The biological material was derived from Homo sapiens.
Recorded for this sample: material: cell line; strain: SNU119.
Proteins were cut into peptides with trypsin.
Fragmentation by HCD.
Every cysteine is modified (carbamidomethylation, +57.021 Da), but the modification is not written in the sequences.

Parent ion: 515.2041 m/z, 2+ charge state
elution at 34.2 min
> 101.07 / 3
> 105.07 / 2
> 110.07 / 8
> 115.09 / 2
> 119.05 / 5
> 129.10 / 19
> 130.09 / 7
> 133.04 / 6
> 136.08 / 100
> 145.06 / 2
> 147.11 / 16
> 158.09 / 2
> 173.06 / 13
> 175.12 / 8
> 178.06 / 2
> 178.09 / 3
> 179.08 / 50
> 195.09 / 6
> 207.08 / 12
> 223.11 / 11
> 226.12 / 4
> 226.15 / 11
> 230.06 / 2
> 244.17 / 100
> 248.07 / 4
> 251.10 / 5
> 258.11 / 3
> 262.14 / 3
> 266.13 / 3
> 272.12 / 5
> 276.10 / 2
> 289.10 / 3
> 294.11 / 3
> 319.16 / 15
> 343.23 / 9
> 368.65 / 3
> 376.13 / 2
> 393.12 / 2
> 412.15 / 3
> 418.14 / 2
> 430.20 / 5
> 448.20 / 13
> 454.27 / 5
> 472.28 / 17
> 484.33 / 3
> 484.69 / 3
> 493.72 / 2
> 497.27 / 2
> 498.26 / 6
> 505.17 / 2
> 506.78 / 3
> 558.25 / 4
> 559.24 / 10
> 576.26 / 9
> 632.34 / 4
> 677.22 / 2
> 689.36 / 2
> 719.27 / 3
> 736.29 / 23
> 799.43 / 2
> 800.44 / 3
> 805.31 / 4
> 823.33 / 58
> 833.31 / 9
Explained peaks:
y1+ 147.11
y2+ 262.14
y3+ 319.16
y4+ 448.20
y5+ 576.26
y6+ 736.29
y6++ 368.65
y7+ 823.33
b1+ 207.08
b2+ 294.11
y1-H2O+ 129.10
y1-NH3+ 130.09
y5-H2O+ 558.25
y5-NH3+ 559.24
y6-NH3+ 719.27
y7-H2O+ 805.31
b2-H2O+ 276.10
a1+ 179.08
internal GD-CO 145.06
internal GD 173.06
internal SC-H2O 230.06
internal SC 248.07
internal QE 258.11
internal CQ 289.10
internal SCQ 376.13
internal CQE 418.14
internal SCQE 505.17
imm Q 101.07
imm C(cam) 133.04
imm Y 136.08
Likeliest peptide: [Carbamyl]-YSCQEGDK
Probability: 99%
Modified residues: carbamylation on the N-terminus
Formula: C40H60N12O18S
Monoisotopic mass: 1028.3869 Da
Explained intensity: 60%
Protein's organism: Homo sapiens
Neutral mass: 1028.394 Da
Stretches of unproven order: none